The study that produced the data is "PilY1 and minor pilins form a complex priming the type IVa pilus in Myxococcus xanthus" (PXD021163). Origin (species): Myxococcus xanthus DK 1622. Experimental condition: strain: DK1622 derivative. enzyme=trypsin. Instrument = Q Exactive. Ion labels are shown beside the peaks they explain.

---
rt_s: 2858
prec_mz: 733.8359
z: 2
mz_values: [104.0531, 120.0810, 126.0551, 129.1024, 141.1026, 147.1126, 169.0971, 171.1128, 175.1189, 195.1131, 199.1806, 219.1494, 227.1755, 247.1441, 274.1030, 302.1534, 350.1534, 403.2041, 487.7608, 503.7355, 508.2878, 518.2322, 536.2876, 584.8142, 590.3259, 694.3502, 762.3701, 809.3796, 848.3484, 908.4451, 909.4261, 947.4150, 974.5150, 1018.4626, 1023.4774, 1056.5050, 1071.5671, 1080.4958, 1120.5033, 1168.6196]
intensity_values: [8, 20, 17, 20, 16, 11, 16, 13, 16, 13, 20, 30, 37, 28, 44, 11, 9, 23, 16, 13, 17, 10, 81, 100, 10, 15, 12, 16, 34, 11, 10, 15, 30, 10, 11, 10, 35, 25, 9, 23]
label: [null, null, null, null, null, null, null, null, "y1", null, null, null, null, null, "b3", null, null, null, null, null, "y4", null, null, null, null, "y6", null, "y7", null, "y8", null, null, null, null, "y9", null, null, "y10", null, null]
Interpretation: TGDLGDVDADGYLR (confidence 90%)
Modified residues: none
Calculated monoisotopic mass: 1465.6685 Da
Intensity explained: 18%
Bonds covered: 8 of 13
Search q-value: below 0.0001
Protein match: Long-chain fatty acid--CoA ligase (MXAN_7148, Q1CWG2)
Location: 394-407
Stretches of unproven order: T1-D3, A9-D10, G11-L13